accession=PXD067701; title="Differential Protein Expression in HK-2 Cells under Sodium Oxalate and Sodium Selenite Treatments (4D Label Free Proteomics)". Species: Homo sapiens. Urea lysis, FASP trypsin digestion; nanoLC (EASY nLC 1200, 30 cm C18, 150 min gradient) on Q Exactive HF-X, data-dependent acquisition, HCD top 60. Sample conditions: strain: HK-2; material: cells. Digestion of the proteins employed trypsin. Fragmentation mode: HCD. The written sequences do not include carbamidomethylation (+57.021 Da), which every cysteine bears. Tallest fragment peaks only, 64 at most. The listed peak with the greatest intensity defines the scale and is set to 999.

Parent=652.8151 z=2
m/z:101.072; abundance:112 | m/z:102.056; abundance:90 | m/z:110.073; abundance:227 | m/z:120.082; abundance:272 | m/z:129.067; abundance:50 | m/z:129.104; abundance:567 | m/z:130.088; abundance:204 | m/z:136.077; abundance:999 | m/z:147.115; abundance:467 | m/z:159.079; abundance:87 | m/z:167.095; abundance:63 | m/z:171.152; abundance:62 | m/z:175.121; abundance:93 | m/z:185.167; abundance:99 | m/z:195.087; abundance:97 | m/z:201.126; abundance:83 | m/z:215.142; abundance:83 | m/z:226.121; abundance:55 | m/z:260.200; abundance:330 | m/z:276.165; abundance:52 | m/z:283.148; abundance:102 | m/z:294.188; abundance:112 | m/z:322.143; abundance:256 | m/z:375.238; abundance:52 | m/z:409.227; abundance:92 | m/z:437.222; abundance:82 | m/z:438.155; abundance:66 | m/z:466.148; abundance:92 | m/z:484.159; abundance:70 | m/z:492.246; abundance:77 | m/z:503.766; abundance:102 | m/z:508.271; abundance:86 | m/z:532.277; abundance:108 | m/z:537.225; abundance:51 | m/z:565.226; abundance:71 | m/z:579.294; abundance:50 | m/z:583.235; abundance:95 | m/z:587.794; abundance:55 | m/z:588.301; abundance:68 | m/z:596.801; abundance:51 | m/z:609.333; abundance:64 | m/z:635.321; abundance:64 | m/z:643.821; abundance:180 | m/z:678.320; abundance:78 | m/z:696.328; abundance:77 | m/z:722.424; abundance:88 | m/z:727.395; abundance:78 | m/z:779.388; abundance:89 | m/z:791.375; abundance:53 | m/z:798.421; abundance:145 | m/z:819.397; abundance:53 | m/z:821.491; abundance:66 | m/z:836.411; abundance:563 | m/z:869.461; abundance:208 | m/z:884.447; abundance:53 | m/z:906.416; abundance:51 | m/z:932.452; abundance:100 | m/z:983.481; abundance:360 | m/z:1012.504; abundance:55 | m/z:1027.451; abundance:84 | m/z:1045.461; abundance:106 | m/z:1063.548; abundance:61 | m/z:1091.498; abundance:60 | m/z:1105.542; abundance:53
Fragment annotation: none
What it could be: unassigned